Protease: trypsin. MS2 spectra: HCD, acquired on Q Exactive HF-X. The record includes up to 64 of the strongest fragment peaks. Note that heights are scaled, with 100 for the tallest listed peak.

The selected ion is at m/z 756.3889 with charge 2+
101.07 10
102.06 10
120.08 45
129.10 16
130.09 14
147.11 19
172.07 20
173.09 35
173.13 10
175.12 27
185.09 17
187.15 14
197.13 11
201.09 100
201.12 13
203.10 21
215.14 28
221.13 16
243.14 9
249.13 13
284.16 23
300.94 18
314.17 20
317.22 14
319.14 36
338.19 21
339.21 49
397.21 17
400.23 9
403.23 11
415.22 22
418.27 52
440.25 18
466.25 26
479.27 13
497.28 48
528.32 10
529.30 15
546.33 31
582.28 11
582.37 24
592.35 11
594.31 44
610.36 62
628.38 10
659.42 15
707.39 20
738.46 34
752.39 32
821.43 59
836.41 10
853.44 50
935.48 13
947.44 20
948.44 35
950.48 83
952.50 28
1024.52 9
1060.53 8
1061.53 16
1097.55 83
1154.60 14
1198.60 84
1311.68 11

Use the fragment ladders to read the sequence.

The precursor ion (m/z 756.3889, charge 2+) has a neutral mass of 1510.763 Da.

y series from the C-terminal end, starting value H2O + H+ (19.018):
y1 175.12: +156.10 = R
y2 338.19: +163.07 = Y
y3 466.25: +128.06 = Q
y4 594.31: +128.06 = Q
y5 707.39: +113.08 = L/I
y6 821.43: +114.04 = N
y7 950.48: +129.05 = E
y8 1097.55: +147.07 = F
y9 1198.60: +101.05 = T
y10 1311.68: +113.08 = L/I
Beyond the last y ion, up to the whole peptide (MH+): 200.09 = tentatively A + E, order unknown

b ladder as read from the N-terminus, with a proton (1.007) as the base:
b2 201.09: +200.08 = tentatively A + E, order unknown
b3 314.17: +113.08 = L/I
b4 415.22: +101.05 = T

Sequence with mass gaps: [200.08]LTFENLQQYR. Read L as L or I.

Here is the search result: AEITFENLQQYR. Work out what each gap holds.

AE accounts for the 200.08 gap (calc. 200.080).
Its calculated mass is 1510.742 Da, and the precursor gives 1510.763.

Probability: 0.99
Fragment matches: Imm-Q (101.07); Imm-E (102.06); Imm-F (120.08); a(2) (173.09); y(1) (175.12); b(2) (201.09); b(3) (314.17); y(2) (338.19); b(4)-H2O (397.21); b(4) (415.22); y(3) (466.25); y(4) (594.31); y(5) (707.39); y(6) (821.43); y(7) (950.48); y(8) (1097.55); y(9) (1198.60); y(10) (1311.68)